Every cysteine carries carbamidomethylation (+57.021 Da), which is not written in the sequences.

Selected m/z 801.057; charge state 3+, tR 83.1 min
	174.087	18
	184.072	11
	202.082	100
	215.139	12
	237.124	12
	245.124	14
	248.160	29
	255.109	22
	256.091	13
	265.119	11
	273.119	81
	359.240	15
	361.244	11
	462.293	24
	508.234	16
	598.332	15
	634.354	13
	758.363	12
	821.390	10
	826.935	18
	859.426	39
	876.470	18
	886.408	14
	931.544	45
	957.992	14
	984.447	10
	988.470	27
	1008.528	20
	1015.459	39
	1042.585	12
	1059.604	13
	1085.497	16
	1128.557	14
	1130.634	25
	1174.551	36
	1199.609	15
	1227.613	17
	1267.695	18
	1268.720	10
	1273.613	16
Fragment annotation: 359.240 y3; 859.426 y8; 988.470 y9; 1174.551 y10; 1273.613 y11; 598.332 b6; 758.363 b7; 886.408 b8; 1015.459 b9; 508.234 b9++; 1128.557 b10; 1227.613 b11
Ranked matches:
#1 RVSSPACQEIVWEGNDVDLAR (0.90)
Formula: C101H161N31O35S
Monoisotopic mass: 2400.1492 Da
Share of listed intensity explained: 30%
Backbone bonds with an ion: 9 of 20
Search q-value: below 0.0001
Source protein: 3-octaprenyl-4-hydroxybenzoate carboxy-lyase (ubiD, Q1LJV5)
Precursor neutral mass: 2400.149 Da
Residues the ladder does not order: R1-A6, G14-D18, L19-R21
Probably co-isolated: NSALTYVADAQHAQPTATVTLTK [z=3] - 202.082 b2; 248.160 y2; 273.119 b3; 361.244 y3; 462.293 y4; 931.544 y9; 1059.604 y10; 1130.634 y11; 1267.695 y12

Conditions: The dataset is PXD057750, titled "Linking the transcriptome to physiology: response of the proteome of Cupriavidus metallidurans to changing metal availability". Organism(s): Cupriavidus metallidurans CH34. Protein digestion was performed with trypsin. These are HCD spectra acquired on Orbitrap Exploris 480.